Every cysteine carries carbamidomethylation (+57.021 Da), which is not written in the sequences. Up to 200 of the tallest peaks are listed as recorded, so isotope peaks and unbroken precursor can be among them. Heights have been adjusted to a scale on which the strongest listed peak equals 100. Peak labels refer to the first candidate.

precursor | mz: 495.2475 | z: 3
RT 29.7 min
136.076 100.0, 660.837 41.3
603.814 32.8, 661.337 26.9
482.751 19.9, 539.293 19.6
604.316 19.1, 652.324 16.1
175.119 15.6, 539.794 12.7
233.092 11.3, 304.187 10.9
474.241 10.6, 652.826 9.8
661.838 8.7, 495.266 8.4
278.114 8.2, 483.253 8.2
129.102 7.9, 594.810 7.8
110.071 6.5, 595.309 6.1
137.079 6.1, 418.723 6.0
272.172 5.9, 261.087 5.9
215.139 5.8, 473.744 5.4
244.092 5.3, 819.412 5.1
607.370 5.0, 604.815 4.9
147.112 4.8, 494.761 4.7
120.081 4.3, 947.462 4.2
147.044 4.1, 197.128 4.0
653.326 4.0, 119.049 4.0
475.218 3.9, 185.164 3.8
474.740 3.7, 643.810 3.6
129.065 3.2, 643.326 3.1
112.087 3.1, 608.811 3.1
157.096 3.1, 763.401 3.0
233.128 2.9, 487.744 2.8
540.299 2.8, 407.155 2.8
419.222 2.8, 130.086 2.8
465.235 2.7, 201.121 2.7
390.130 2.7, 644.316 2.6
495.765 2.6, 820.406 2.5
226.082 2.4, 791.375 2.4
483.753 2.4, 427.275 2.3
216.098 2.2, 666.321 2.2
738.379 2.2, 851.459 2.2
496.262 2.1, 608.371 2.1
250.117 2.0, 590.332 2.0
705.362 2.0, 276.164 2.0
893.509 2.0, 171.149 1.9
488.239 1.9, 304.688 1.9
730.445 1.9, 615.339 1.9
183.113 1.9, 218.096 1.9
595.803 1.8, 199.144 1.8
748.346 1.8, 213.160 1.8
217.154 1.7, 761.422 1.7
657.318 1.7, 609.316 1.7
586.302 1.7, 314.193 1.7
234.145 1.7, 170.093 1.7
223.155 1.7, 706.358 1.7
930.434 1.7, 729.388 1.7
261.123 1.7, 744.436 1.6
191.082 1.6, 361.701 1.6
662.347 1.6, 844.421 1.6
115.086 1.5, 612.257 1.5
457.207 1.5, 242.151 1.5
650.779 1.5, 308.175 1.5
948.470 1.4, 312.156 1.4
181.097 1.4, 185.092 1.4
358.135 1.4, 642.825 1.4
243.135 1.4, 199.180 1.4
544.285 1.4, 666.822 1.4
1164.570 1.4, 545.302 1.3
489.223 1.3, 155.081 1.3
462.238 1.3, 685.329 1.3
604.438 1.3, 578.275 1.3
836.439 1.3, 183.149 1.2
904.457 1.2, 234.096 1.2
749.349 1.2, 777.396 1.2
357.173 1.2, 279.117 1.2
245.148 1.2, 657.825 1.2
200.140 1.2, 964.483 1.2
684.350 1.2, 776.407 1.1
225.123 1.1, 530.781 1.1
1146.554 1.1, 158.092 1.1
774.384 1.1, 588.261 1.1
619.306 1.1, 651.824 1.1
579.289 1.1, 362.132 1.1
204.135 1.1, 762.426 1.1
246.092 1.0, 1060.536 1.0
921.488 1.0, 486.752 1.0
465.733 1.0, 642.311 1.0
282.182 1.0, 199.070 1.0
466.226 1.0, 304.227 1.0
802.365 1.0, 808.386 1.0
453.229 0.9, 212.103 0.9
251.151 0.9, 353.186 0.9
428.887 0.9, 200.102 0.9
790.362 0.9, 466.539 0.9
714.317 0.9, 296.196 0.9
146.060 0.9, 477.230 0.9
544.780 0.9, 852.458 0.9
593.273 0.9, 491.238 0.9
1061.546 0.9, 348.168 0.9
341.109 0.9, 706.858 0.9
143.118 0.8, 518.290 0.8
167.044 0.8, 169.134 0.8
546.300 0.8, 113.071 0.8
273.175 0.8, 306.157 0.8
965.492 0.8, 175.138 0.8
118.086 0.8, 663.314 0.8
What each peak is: 175.12 [y1 +R], 607.37 [y4 +YLR], 304.19 [y4^2], 361.70 [y5^2 +D], 836.44 [y6 +N], 418.72 [y6^2], 482.75 [y7^2 +Q], 539.29 [y8^2 +I], 603.81 [y9^2 +E], 660.84 [y10^2 +N], 278.11 [b2 +YN], 407.16 [b3 +E], 158.09 [y1-17], 314.19 [y2-17], 427.28 [y3-17], 705.36 [y5-17], 353.19 [y5-17^2], 819.41 [y6-17], 947.46 [y7-17], 473.74 [y7-18^2], 474.24 [y7-17^2], 530.78 [y8-17^2], 594.81 [y9-18^2], 652.32 [y10-17^2], 261.09 [b2-17], 390.13 [b3-17], 250.12 [a2], 215.14 [internal-EI-28], 216.10 [internal-NE-28], 225.12 [internal-EI-18], 226.08 [internal-NE-18], 242.15 [internal-IQ], 243.14 [internal-EI], 244.09 [internal-NE], 357.17 [internal-NEI], 358.14 [internal-QND], 112.09 [imm. R-17], 136.08 [imm. Y], 137.08 [imm. Y 13C], 279.12 [b2 13C], 304.69 [y4^2 13C], 419.22 [y6^2 13C], 474.74 [y7-17^2 13C], 483.25 [y7^2 13C], 483.75 [y7^2 13C2], 539.79 [y8^2 13C], 540.30 [y8^2 13C2], 595.31 [y9-18^2 13C], 604.32 [y9^2 13C], 604.82 [y9^2 13C2], 608.37 [y4 13C], 652.83 [y10-17^2 13C], 653.33 [y10-17^2 13C2], 661.34 [y10^2 13C], 661.84 [y10^2 13C2], 948.47 [y7-17 13C]
Likeliest peptide: YNEIQNDYLRR
Estimated confidence: 99%
Mods: none | Chemical formula: C64H98N20O21 | Theoretical neutral mass: 1482.7215 Da | Error: -0.6 ppm | Explained intensity: 65% | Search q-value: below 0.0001 | Precursor neutral mass: 1482.721 Da

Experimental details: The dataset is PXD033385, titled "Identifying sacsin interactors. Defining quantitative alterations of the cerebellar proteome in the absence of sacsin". Organisms in this study: Homo sapiens and Mus musculus. The sample: strain: C57BL/6; material: cerebellum; genotype: wild type; extract: whole tissue lysate (8 M urea); method: Orbitrap Exploris 480. Digestion enzyme: trypsin. The spectra were recorded with HCD fragmentation.